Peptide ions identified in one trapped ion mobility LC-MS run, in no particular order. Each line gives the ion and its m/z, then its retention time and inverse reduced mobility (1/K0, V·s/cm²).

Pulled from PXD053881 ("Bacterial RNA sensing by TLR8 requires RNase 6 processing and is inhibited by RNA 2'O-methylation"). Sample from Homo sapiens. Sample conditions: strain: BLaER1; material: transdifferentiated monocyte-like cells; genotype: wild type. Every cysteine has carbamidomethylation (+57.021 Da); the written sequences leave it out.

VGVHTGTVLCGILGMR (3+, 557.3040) RT 69.9 min; 1/K0 = 0.787
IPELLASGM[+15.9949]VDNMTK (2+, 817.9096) RT 62.8 min; 1/K0 = 1.080
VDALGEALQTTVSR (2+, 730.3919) RT 61.9 min; 1/K0 = 0.999
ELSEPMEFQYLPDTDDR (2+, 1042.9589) RT 74.3 min; 1/K0 = 1.154
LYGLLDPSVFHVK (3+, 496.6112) RT 77.2 min; 1/K0 = 0.823
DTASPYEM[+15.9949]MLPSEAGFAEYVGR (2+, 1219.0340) RT 83.8 min; 1/K0 = 1.289
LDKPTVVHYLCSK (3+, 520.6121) RT 33.1 min; 1/K0 = 0.834
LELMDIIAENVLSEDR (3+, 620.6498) RT 92.5 min; 1/K0 = 0.888
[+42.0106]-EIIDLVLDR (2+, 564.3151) RT 87.3 min; 1/K0 = 0.899
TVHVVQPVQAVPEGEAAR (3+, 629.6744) RT 33.9 min; 1/K0 = 0.883
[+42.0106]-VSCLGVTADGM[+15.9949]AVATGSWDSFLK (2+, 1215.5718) RT 87.0 min; 1/K0 = 1.315
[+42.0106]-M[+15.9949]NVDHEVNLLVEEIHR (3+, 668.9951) RT 78.1 min; 1/K0 = 0.906
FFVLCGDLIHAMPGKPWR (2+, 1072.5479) RT 79.1 min; 1/K0 = 1.315
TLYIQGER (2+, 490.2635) RT 20.1 min; 1/K0 = 0.847
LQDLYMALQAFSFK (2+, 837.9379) RT 90.0 min; 1/K0 = 1.084
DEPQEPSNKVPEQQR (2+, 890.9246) RT 10.9 min; 1/K0 = 1.046